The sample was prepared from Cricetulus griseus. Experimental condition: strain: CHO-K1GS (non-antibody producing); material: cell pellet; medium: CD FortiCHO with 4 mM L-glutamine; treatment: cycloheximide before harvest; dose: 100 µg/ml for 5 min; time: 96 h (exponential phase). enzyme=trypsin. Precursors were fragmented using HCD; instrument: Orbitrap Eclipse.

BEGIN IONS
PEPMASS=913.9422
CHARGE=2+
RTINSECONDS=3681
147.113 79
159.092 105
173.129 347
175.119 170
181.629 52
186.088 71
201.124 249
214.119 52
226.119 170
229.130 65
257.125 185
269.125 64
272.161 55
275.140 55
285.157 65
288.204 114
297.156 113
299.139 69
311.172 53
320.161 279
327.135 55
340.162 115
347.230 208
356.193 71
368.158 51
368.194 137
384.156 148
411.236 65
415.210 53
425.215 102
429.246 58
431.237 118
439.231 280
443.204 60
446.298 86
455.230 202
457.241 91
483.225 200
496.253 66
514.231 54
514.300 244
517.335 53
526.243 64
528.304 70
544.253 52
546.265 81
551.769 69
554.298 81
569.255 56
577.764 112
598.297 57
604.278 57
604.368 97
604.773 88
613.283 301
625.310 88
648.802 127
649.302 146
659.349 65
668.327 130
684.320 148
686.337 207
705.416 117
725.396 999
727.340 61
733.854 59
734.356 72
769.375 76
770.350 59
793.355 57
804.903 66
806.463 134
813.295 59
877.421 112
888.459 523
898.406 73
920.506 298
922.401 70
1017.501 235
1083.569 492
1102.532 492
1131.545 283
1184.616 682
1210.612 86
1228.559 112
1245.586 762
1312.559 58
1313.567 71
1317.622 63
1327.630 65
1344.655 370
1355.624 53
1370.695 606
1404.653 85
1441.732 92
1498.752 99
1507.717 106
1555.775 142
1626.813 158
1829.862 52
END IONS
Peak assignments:
175.119: y1 +R
288.204: y2 +L
514.300: y4 +PE
725.396: y6 +PN
888.459: y7 +Y
1017.501: y8 +E
1131.545: y9 +N
1245.586: y10 +N
1344.655: y11 +V
1507.717: y12 +Y
320.161: b3 +VGY
483.225: b4 +Y
1228.559: y10-NH3
1327.630: y11-NH3
793.355: b7-NH3
922.401: b8-NH3
455.230: a4
384.156: int GYY
Proposed sequence: VGYYVNNEYPNPELR
Chance of being right: 99%
Modifications: none
Theoretical neutral mass: 1825.8635 Da
Precursor mass error: +3.5 ppm
Order not fixed by the main ion series: V1-Y3, P10-N11, P12-E13
Looks chimeric with: TVAGGAWTYNTTSAVTVK (2+, m/z 913.97): y1 147.113, b2 201.124, b3 272.161, y3 347.230, y4 446.298, b6 457.241, y5 517.335, y6 604.368, y7 705.416, y8 806.463, y9 920.506, y10 1083.569, y11 1184.616, y12 1370.695, y13 1441.732, y14 1498.752, y15 1555.775, y16 1626.813